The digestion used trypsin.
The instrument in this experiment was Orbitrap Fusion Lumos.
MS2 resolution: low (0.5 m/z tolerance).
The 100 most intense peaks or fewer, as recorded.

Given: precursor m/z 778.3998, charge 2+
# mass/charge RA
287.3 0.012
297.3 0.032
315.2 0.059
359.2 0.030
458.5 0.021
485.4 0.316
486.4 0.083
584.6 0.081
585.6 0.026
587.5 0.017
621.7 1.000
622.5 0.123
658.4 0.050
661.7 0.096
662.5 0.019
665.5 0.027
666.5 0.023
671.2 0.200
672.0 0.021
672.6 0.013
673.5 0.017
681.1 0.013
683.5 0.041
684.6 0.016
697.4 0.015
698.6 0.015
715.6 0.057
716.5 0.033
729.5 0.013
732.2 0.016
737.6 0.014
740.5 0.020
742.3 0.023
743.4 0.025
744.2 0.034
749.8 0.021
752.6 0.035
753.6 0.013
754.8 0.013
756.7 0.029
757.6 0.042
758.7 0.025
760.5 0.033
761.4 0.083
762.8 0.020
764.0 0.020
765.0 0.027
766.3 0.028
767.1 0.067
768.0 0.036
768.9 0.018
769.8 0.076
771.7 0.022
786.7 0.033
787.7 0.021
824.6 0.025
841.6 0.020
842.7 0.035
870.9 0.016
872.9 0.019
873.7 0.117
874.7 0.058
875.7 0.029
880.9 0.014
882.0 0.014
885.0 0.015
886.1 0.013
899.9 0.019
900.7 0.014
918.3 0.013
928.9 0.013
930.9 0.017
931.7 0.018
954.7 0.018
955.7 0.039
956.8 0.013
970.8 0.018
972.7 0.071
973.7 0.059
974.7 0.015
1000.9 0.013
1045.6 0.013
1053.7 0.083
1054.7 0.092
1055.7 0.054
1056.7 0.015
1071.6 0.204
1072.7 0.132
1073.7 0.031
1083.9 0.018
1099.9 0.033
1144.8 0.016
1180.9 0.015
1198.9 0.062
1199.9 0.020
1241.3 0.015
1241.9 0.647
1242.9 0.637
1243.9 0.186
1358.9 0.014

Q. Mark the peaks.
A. 621.7 = y13(2+); 1241.9 = y13; 1242.9 = y13 isotope; 485.4 = y5; 1071.6 = b11; 671.2 = y14(2+); 1072.7 = b11 isotope; 873.7 = y9; 1054.7 = b11-17; 486.4 = y5 isotope; 1053.7 = b11-18; 584.6 = y6 or b6; 315.2 = b3; 874.7 = y9 isotope; 715.6 = y7; 1055.7 = b11-17 isotope; 683.5 = b7; 752.6 = b8-18; 786.7 = y8; 716.5 = y7 isotope; 297.3 = b3-18; 665.5 = b7-18; 824.6 = b9-17; 787.7 = y8 isotope; 684.6 = b7 isotope; 753.6 = b8-18 isotope

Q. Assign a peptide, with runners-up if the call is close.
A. NTVPGDVSAMVPGGVR - 0.99